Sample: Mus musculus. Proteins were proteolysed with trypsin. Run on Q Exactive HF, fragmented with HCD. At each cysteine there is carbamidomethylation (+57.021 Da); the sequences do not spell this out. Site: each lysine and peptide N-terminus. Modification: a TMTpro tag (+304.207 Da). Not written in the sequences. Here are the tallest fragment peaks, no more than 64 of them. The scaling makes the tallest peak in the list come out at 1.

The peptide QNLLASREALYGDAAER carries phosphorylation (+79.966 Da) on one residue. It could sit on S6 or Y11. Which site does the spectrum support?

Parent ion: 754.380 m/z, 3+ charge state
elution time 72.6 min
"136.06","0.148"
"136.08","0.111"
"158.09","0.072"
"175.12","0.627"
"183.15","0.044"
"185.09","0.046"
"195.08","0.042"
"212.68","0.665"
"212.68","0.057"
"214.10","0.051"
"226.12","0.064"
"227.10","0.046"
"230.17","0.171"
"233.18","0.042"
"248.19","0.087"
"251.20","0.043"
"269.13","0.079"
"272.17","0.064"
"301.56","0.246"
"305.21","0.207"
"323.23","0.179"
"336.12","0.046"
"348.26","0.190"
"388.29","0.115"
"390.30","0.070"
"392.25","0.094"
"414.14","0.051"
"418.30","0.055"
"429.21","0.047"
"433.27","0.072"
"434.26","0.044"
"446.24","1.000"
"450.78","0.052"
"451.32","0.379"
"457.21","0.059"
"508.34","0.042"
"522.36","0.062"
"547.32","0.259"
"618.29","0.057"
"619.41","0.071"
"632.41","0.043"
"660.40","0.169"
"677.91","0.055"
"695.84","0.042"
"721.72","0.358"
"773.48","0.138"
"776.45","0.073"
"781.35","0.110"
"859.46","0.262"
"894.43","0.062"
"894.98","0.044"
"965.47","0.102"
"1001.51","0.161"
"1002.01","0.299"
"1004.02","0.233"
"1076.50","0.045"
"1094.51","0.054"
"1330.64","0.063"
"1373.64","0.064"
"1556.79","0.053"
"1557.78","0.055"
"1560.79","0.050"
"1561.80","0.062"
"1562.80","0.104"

QNLLAS(ph)REALYGDAAER, with S6 as the site. The assignment to S6 agrees with y7+ at 781.35, y8+ at 894.43 and y9+ at 965.47, while the assignment to Y11 does not.

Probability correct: 0.99
Ions assigned:
y4+: 446.24
y1+: 175.12
parent-H3PO4+++: 721.72
b13-H3PO4++: 859.46
b2+: 547.32
whole tag: 305.21
b3+: 660.40
b4+: 773.48
immonium Y: 136.08
y7+: 781.35
y9+: 965.47
y1-NH3+: 158.09
b1+: 433.27
y8+: 894.43
y6+: 618.29
y10+: 1094.51
y4-NH3+: 429.21
YGD internal: 336.12
y10-H2O+: 1076.50
b14-H3PO4++: 894.98
a3+: 632.41
y13-H3PO4++: 695.84